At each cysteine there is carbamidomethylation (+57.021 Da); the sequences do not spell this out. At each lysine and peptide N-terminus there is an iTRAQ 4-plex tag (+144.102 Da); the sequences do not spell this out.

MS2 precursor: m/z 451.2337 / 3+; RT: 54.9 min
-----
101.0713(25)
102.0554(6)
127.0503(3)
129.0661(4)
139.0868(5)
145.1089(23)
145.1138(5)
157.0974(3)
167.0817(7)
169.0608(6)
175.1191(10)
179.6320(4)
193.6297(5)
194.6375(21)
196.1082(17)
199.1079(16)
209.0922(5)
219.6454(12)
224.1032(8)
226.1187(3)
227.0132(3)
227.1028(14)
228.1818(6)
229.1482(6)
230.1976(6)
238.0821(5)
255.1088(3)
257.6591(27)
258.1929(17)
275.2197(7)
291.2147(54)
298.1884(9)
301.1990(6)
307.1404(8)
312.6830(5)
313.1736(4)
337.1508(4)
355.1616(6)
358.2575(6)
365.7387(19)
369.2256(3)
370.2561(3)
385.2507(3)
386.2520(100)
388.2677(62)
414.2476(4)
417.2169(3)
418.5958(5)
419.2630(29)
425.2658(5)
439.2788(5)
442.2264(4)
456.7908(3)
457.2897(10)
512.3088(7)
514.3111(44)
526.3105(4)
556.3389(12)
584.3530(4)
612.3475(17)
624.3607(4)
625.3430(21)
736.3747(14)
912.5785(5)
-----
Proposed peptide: LQPEQGS[+79.9663]PK
Reliability: 99%
PTMs: phosphorylation on S7
Theoretical neutral mass: 1350.6788 Da
Precursor error: +0.3 ppm
Protein match: Apoptotic chromatin condensation inducer in the nucleus (Acin1, Q9JIX8)
Position in protein: 723-731
Taxon: Mus musculus
Residues the ladder does not order: P3-E4, Q5-S7
Assignments: [(291.2147, "y1"), (388.2677, "y2"), (194.6375, "y2++"), (258.1929, "b1"), (386.2520, "b2"), (612.3475, "b4"), (370.2561, "y2-H2O"), (457.2897, "y3-H3PO4"), (229.1482, "y3-H3PO4++"), (514.3111, "y4-H3PO4"), (257.6591, "y4-H3PO4++"), (369.2256, "b2-NH3"), (230.1976, "a1"), (358.2575, "a2"), (584.3530, "a4"), (199.1079, "internal PE-CO"), (209.0922, "internal PE-H2O"), (226.1187, "internal QP"), (227.1028, "internal PE"), (337.1508, "internal QPE-H2O"), (355.1616, "internal QPE"), (101.0713, "immonium Q"), (102.0554, "immonium E"), (145.1089, "intact tag")]

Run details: The biological material was derived from Mus musculus. Urea/thiourea lysis, reduction/alkylation, trypsin digestion, 4-plex iTRAQ labelling, phosphopeptide enrichment into single, multi and non-phosphorylated pools, offline HILIC fractionation (10 fractions), DDA on Q Exactive Plus. Recorded for this sample: material: primary astrocytes; extract: singly phosphorylated peptides; fraction: 2. enzyme=trypsin.